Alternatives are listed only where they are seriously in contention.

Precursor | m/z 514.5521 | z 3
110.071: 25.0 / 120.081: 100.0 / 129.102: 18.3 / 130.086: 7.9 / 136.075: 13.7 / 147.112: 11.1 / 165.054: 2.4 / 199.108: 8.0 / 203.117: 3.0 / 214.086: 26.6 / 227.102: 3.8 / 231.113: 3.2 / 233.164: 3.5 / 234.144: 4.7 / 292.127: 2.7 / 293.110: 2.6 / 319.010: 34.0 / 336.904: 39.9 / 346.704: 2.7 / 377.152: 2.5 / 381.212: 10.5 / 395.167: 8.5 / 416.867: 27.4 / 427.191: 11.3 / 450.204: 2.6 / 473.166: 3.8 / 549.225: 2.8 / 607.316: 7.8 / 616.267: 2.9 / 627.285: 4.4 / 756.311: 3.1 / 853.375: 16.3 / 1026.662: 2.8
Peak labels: [(147.112, "y1 +K"), (234.144, "y2 +S"), (381.212, "y3 +F"), (627.285, "y5 +MD"), (853.375, "y7 +PE"), (427.191, "y7++"), (129.102, "y1-H2O"), (130.086, "y1-NH3"), (231.113, "b2-CH4SO"), (199.108, "internal-PE-CO"), (227.102, "internal-PE"), (395.167, "internal-EQH"), (473.166, "internal-PEMD"), (110.071, "imm H"), (120.081, "imm F")]
Best match: FM(+15.99)EQHPEMDFSK, probability 99%
Modified residues: oxidation on M2
Bonds covered: 5 of 11
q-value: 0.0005
Observed mass: 1540.634 Da
Residues the ladder does not order: F1-H5, P6-E7, M8-D9

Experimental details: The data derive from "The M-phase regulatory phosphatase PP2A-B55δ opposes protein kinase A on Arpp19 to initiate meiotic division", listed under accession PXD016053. The material is from Xenopus laevis. enzyme=trypsin. Instrument for these spectra: Q Exactive Plus.